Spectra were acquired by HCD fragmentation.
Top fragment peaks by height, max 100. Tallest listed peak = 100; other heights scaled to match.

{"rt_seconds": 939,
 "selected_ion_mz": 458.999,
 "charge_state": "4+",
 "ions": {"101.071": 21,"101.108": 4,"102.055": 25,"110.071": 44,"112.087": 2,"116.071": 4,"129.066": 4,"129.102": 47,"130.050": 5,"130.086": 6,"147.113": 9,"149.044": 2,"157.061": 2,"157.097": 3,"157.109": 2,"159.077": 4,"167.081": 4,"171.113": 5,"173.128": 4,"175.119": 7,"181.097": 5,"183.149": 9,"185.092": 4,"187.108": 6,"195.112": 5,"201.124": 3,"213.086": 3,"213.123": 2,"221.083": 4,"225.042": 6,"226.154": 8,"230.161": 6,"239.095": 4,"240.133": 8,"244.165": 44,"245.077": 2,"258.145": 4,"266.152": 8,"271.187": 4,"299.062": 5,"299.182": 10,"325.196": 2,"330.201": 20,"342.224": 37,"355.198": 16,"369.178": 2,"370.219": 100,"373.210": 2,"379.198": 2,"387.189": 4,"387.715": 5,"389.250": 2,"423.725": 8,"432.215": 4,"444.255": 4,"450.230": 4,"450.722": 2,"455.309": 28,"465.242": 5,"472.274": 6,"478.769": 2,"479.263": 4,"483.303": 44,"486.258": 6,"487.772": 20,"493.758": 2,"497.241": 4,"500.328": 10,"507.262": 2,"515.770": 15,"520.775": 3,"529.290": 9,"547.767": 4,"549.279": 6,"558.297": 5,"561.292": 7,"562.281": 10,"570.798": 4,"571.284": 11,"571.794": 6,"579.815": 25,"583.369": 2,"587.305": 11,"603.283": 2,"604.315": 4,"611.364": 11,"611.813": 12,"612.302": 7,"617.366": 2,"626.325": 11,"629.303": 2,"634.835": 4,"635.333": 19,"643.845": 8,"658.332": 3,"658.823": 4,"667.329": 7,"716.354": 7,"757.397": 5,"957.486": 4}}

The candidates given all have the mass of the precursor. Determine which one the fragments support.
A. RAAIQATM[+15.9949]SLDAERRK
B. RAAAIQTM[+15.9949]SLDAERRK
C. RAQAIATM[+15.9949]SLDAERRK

B, which is RAAAIQTM[+15.9949]SLDAERRK. The matched b and y ions number 10 for A, 12 for B and 9 for C.

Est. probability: 0.99
Fragment assignments: 147.113 is y1 | 230.161 is y3++ | 330.201 is y5++ | 387.715 is y6++ | 444.255 is y7++ | 487.772 is y8++ | 561.292 is y9++ | 611.813 is y10++ | 299.182 is b3 | 370.219 is b4 | 483.303 is b5 | 611.364 is b6 | 129.102 is y1-H2O | 130.086 is y1-NH3 | 757.397 is y6-NH3 | 379.198 is y6-NH3++ | 478.769 is y8-H2O++ | 479.263 is y8-NH3++ | 529.290 is y9-CH4SO++ | 579.815 is y10-CH4SO++ | 667.329 is y11-NH3++ | 271.187 is a3 | 342.224 is a4 | 455.309 is a5 | 583.369 is a6 | 387.189 is internal-SLDA | 101.071 is Imm-Q | 101.108 is Imm-K | 102.055 is Imm-E | 112.087 is Imm-R-NH3